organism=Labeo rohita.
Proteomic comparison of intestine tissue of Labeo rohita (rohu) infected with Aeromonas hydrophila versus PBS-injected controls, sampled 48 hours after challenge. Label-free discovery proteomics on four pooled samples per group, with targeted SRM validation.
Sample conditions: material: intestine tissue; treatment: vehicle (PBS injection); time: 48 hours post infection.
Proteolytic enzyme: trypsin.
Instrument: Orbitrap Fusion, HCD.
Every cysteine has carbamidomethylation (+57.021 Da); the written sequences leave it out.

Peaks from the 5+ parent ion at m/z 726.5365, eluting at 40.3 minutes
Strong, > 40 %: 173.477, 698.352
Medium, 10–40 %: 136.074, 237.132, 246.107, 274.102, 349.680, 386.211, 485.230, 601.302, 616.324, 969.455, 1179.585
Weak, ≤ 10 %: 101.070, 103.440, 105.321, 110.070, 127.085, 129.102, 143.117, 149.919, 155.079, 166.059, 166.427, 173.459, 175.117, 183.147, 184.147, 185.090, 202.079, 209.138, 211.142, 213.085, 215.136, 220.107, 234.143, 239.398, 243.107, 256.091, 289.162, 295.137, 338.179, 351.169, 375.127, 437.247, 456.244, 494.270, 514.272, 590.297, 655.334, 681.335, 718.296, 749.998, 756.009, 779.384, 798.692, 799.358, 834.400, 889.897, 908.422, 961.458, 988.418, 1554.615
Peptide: VHTVGPTGPDSPDAHGQHVEYTEYNNQPSQPNR
Confidence in the match: fairly high, 90%
Modifications: none
Formula: C154H226N48O55
Monoisotopic mass: 3627.6363 Da
Matched intensity: 46%
Bond coverage: 11 of 32
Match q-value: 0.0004
Protein: Fibronectin (ROHU_018088, A0A498NCX8)
Residues: 1974-2006
Taxon: Labeo rohita
Stretches of unproven order: V1-H2, P6-D10, S11-Q27
Annotation: y1 175.117, y2 289.162, y3 386.211, y4 514.272, y5 601.302, y6 698.352, y6^2 349.680, b2 237.132, b3 338.179, b4 437.247, b5 494.270, b10 961.458, a2 209.138, internal-GP-28 127.085, internal-GP 155.079, internal-SP 185.090, internal-PD 213.085, internal-NQ 243.107, immonium Q 101.070, immonium H 110.070, immonium Y 136.074